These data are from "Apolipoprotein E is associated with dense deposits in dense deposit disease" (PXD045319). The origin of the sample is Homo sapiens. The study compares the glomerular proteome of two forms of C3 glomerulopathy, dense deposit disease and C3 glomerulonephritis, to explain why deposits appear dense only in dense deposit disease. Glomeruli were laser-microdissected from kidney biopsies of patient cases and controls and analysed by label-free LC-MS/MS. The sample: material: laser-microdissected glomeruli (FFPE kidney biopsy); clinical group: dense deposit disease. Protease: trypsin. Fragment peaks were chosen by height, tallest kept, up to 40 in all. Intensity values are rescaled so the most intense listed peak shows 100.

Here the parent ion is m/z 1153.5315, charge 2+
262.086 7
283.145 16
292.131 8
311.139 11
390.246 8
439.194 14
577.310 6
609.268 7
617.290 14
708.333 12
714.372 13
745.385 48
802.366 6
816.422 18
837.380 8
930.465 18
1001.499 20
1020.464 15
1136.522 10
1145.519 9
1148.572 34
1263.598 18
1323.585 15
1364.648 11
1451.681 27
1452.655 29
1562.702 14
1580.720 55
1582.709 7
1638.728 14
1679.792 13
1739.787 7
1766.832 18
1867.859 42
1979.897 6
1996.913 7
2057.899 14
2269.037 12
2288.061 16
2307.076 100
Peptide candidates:
* FYQTSVESTDFANAPEESRK | very strong, 99%
Chemical formula: C100H148N26O37
Calculated monoisotopic mass: 2305.0499 Da
Error: -0.6 ppm
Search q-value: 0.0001
Precursor neutral mass: 2305.048 Da
Marked peaks: y3 390.246; y6 745.385; y7 816.422; y8 930.465; y9 1001.499; y10 1148.572; y11 1263.598; y12 1364.648; y13 1451.681; y14 1580.720; y15 1679.792; y16 1766.832; y17 1867.859; b2 311.139; b3 439.194; y14-H2O 1562.702; b5-H2O 609.268; b6-H2O 708.333; b7-H2O 837.380; a2 283.145; int. YQ 292.131